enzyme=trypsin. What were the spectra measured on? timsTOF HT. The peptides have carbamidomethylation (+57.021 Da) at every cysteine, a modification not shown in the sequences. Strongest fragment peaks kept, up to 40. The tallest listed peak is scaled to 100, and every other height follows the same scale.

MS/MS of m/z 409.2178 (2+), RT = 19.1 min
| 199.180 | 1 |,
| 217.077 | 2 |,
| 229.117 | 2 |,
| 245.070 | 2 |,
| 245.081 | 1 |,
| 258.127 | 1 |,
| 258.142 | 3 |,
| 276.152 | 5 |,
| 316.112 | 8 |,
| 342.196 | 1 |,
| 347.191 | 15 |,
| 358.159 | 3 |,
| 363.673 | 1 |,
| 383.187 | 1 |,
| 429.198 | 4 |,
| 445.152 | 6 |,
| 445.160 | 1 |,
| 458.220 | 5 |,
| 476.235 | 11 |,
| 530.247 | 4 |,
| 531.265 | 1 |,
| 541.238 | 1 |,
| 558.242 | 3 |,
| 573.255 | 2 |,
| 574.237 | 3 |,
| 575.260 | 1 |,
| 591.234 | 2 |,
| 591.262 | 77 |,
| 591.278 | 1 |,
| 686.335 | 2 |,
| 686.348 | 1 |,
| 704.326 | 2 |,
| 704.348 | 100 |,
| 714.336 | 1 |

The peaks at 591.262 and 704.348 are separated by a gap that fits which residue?
They sit 113.086 apart, and that matches leucine or isoleucine (L/I) (residue mass 113.084).

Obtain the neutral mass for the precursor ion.
The neutral mass is 816.421 Da, from (m/z − 1.00728) × 2.

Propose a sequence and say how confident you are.
ILDEAEK (near certain, 99%)

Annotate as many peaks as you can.
199.18 -> a2 | 229.12 -> internal LD | 258.14 -> y2-H2O | 276.15 -> y2 | 316.11 -> internal DEA | 342.20 -> b3 | 347.19 -> y3 | 358.16 -> internal LDE | 429.20 -> internal LDEA | 458.22 -> y4-H2O | 476.24 -> y4 | 573.26 -> y5-H2O | 574.24 -> y5-NH3 | 591.26 -> y5 | 686.34 -> y6-H2O | 704.35 -> y6

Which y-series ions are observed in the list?
y2, y3, y4, y5 and y6.

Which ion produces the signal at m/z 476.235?
What appears at m/z 476.235 is y4, namely the last 4 residues (EAEK), charge 1+.

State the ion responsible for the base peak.
Identity of m/z 704.348: y6 - the last 6 residues (LDEAEK), charge 1+.

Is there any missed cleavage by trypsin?
None.